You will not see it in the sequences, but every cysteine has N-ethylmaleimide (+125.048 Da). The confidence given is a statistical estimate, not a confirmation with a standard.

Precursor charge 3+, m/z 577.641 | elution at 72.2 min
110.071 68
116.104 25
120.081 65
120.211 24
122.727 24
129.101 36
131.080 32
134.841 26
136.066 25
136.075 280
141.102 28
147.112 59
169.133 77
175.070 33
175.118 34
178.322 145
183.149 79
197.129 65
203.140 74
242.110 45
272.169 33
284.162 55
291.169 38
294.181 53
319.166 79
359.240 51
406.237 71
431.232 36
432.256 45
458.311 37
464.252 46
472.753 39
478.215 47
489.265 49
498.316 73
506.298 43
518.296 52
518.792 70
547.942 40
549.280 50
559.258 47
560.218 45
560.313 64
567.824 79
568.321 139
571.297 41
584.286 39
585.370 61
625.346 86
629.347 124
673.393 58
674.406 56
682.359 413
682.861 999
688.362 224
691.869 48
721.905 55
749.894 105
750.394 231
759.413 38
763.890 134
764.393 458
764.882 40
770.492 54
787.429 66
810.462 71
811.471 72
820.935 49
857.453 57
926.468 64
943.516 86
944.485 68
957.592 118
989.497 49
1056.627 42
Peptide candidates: {"RVIMELDSVDDVIAR": 0.90}
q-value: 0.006
Neutral mass: 1729.901 Da
Matched peaks: 120.081 = b2-NH3++, 175.118 = y1, 359.240 = y3, 458.311 = y4, 472.753 = b8++, 629.347 = b5, 688.362 = y6, 787.429 = y7, 857.453 = b7, 926.468 = b8-H2O, 944.485 = b8, 989.497 = y9

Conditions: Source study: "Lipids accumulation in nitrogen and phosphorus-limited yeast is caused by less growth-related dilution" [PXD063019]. The study covers Yarrowia lipolytica and Rhodotorula toruloides. Experimental condition: strain: IFO0880; material: cells; method: label-free data-dependent acquisition, Orbitrap Fusion Lumos. enzyme=trypsin. Fragmented by HCD.